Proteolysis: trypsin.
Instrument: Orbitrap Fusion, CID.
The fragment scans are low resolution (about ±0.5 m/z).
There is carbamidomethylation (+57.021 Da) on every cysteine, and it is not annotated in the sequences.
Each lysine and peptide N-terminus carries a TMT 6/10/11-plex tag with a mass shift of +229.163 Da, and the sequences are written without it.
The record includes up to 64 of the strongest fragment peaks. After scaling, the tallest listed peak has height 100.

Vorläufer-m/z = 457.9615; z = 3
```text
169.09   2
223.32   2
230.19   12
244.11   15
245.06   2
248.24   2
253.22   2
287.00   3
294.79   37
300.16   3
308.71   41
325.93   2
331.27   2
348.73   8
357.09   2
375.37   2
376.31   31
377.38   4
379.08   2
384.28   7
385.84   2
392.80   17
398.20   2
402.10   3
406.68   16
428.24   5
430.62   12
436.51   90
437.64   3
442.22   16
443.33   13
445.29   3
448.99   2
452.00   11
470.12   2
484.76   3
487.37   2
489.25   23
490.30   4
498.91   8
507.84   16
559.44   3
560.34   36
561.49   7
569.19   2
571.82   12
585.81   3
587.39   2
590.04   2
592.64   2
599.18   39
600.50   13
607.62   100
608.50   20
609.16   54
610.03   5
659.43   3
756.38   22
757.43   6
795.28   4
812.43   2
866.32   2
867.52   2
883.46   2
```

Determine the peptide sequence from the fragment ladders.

The neutral mass of the precursor (m/z 457.9615, 3+) is 1370.863 Da.

y ladder, starting at 19.018 for water plus a proton, read from the C-terminus:
y1 376.31: +357.29 = K(+229.16)
y2 489.25: +112.94 = L/I
y3 560.34: +71.09 = A
y4 659.43: +99.09 = V
y5 756.38: +96.95 = P
Remaining mass between the last y ion and MH+: 615.49 = an open gap

Beginning at a proton (1.007), read the b ions from the N-terminus:
b 812.43: +811.42 = an open gap
b 883.46: +71.03 = A
Spacing between the final b ion and MH+ minus water: 470.40 = a gap that may be K(+229.16) + L/I (this step gives no order)

So far the sequence reads {615.49}PVALK, with masses in place of the unread parts. Leu and Ile weigh the same, so both are written L.

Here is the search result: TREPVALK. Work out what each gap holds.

615.49 Da is (+229.16)-TRE, whose residues add up to 615.354.
Calculated mass 1370.865 Da; observed 1370.863 Da.

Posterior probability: 0.99
Peak annotations:
- y1, 376.31
- y2, 489.25
- y3, 560.34
- y4, 659.43
- y5, 756.38
- b2++, 244.11
- b3++, 308.71
- b5, 812.43
- b5++, 406.68
- b6, 883.46
- b6++, 442.22
- b7++, 498.91
- b3-NH3, 599.18
- prec-H2O+++, 452.00
- y1 isotope, 377.38
- y2 isotope, 490.30
- y3 isotope, 561.49
- y5 isotope, 757.43